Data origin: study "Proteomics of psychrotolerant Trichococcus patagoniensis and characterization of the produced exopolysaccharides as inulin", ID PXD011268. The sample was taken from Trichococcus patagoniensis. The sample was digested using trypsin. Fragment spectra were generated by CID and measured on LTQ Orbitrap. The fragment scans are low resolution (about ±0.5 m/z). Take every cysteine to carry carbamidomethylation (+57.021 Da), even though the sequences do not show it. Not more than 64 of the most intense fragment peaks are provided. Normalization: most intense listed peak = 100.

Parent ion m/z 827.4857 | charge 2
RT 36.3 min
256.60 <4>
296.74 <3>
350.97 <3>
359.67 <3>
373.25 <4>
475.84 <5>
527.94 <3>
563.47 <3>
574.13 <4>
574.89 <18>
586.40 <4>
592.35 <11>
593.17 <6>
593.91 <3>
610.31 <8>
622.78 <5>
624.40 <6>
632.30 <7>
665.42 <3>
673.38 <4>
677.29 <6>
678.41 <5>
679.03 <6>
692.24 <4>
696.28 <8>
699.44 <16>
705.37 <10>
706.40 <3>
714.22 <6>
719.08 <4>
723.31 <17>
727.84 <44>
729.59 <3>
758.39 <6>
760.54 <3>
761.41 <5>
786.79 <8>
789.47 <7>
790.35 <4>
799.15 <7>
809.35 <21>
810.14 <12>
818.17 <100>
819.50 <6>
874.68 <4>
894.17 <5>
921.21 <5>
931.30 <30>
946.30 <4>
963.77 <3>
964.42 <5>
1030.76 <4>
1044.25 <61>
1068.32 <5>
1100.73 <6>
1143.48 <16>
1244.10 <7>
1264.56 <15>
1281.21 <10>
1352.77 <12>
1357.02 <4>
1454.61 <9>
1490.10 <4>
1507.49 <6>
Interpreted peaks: 818.17 (parent-H2O++), 1044.25 (y10+), 727.84 (y14++), 931.30 (y9+), 723.31 (b7+), 1143.48 (y11+), 1264.56 (b13-NH3+), 592.35 (b6-H2O+), 705.37 (b7-H2O+), 1281.21 (b13+), 1454.61 (y14+), 610.31 (b6+), 964.42 (b10-NH3+), 1068.32 (b11+), 622.78 (y12++), 894.17 (b9+), 673.38 (y6+), 373.25 (y3+)
Candidate: QAPLTVLGNSSNVIIK (confidence 99%)
PTMs: none; Error: +6.5 ppm; Matched intensity: 57%; Cleavages seen: 9 of 15; Protein's organism: Trichococcus patagoniensis; Measured neutral mass: 1652.957 Da